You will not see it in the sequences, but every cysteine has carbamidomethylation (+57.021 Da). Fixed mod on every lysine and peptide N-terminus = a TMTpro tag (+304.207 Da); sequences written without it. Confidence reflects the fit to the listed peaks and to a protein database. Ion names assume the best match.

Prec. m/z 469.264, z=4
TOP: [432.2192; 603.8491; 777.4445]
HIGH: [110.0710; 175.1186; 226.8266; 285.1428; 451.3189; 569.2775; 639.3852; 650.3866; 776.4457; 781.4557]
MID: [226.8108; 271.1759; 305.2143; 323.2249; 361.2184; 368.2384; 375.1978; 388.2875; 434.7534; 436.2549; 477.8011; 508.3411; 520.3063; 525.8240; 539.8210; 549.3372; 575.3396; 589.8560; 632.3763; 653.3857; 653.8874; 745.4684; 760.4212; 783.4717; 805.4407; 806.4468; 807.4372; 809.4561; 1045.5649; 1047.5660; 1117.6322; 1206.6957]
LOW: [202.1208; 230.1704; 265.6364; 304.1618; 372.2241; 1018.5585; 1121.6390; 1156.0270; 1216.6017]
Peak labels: y1 at 175.12, y2 at 304.16, y3 at 375.20, y4 at 432.22, y5 at 569.28, y5++ at 285.14, b3++ at 361.22, b4++ at 434.75, b6++ at 539.82, b7++ at 575.34, b8 at 1206.70, b8++ at 603.85, b9++ at 653.39, imm. H at 110.07, whole tag at 305.21, b9++ isotope at 653.89
Possible sequences:
1) PYRFPLAGVHGAER, 99%
Modifications: only the fixed ones | Cleavages seen: 10 of 13 | Measured neutral mass: 1873.027 Da

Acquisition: Proteolysis was carried out with trypsin. Instrument = Orbitrap Fusion Lumos.